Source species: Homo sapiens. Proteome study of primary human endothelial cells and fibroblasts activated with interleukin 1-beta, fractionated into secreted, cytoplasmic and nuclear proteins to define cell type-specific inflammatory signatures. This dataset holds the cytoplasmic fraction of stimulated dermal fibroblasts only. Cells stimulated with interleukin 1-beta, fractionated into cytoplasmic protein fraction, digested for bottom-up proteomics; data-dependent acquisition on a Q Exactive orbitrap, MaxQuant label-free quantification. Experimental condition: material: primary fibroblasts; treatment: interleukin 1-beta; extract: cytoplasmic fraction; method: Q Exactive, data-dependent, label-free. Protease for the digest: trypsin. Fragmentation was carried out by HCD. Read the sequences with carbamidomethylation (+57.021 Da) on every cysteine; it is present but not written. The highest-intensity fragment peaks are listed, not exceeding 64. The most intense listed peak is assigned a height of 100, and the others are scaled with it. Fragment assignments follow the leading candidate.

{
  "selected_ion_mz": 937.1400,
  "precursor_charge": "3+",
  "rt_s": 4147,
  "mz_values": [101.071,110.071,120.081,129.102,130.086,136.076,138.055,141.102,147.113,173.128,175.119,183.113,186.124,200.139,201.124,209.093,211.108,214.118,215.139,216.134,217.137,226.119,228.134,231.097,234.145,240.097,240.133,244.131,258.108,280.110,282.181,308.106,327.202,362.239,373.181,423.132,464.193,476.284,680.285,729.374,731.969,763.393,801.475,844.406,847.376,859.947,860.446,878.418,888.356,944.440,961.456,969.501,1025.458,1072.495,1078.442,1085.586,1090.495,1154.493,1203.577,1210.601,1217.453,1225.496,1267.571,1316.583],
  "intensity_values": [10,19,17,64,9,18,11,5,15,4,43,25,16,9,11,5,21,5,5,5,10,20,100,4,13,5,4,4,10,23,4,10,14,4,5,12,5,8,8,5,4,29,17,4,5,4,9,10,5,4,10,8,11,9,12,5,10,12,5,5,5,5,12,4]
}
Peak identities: 147.113: y1+ +K; 234.145: y2+ +S; 362.239: y3+ +K; 476.284: y4+ +N; 763.393: y7+ +GTE; 878.418: y8+ +D; 1025.458: y9+ +M[Oxidation]; 1154.493: y10+ +E; 1267.571: y11+ +I; 228.134: b2+ +LN; 327.202: b3+ +V; 129.102: y1-H2O+; 130.086: y1-NH3+; 216.134: y2-H2O+; 961.456: y9-CH4SO+; 1090.495: y10-CH4SO+; 1203.577: y11-CH4SO+; 211.108: b2-NH3+; 200.139: a2+; 101.071: immonium Q
Possible sequences:
  LNVTEQEKIDKLMIEM[Oxidation]DGTENKSK | 90%
Chemical formula: C117H201N31O44S2; Monoisotopic mass: 2808.3885 Da; Precursor mass error: +3.4 ppm; Share of listed intensity explained: 47%; Protein match: Alpha-enolase (ENO1, P06733); Organism: Homo sapiens; Order not fixed by the main ion series: L1-N2, T4-M13, G18-E20